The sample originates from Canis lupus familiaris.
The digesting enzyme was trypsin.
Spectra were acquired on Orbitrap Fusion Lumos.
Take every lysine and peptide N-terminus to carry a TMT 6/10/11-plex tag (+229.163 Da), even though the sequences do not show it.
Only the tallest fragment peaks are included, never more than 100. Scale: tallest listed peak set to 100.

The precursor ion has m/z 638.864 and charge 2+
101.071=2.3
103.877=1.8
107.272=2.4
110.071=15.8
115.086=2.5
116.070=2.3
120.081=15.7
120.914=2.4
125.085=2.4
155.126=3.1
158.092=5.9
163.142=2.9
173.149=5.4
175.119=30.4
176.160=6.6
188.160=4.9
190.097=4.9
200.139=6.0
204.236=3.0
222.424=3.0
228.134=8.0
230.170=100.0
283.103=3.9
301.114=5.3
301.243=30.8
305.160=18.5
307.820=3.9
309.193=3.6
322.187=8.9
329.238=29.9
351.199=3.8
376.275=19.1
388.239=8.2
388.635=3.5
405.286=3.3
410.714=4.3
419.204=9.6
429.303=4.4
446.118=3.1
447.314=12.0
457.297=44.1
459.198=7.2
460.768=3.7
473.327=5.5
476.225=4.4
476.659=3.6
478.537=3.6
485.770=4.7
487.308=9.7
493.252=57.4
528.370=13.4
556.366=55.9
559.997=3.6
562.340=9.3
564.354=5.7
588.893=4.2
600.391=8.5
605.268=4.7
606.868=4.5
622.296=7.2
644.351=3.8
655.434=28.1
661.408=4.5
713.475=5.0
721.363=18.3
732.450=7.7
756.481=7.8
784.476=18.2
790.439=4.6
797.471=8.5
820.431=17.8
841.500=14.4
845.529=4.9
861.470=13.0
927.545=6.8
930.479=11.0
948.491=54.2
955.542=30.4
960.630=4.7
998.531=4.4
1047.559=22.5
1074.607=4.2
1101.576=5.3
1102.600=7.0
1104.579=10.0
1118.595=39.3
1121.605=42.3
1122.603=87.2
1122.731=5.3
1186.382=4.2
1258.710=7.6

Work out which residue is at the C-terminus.
R, arginine.

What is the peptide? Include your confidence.
VQVVEGNFR
How sure: 99%

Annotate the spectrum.
tag ion (230.170), y4 (493.252), b3 (556.366), y8 (948.491), b2 (457.297), a1 (301.243), y1 (175.119), b7 (955.542), b1 (329.238), b4 (655.434), y2-NH3 (305.160), y6 (721.363), b5 (784.476), y7 (820.431), imm. F (120.081), b6 (841.500), a3 (528.370), y8-H2O (930.479), y3-NH3 (419.204), y2 (322.187), int(QV) (228.134), a5 (756.481), y5 (622.296), b8 (1102.600), a7 (927.545), int(QV-CO) (200.139), y1-NH3 (158.092), int(EGN) (301.114), y5-NH3 (605.268), a2 (429.303), y4-NH3 (476.225), int(EGN-H2O) (283.103), imm. Q (101.071)

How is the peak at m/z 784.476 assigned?
That peak, m/z 784.476, is b5: the first 5 residues (VQVVE), charge 1+.

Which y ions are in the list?
y1, y2, y4, y5, y6, y7 and y8.